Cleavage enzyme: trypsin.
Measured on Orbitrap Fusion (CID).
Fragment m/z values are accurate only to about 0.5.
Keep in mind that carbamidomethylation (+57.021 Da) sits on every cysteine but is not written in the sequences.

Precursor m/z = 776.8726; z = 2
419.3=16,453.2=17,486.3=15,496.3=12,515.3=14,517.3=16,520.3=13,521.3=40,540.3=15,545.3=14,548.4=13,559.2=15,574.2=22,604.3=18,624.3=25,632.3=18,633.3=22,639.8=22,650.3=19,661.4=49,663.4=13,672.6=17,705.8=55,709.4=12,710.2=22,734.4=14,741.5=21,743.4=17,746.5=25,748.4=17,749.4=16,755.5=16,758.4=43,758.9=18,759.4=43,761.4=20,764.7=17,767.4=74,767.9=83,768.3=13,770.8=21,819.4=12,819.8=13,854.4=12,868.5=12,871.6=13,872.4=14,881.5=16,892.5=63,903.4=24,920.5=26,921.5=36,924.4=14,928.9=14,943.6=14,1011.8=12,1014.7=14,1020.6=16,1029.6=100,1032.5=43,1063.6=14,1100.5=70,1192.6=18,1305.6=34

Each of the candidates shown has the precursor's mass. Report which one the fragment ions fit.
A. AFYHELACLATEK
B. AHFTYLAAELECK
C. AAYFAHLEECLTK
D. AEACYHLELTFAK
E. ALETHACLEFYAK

Candidate C. Matching the b and y ions to the spectrum gives 6 for A, 5 for B, 15 for C, 1 for D and 2 for E.

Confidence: firm, 99%
Peak labels:
* 453.2 = b4
* 496.3 = a5
* 515.3 = y8(2+)
* 521.3 = y4
* 624.3 = y10(2+)
* 632.3 = y5-H2O
* 633.3 = y5-NH3 or a6
* 650.3 = y5
* 661.4 = b6
* 705.8 = y11(2+)
* 741.5 = y12(2+)
* 761.4 = y6-H2O
* 767.9 = precursor-H2O(2+)
* 892.5 = y7
* 903.4 = b8
* 1029.6 = y8
* 1032.5 = b9
* 1100.5 = y9
* 1192.6 = b10
* 1305.6 = b11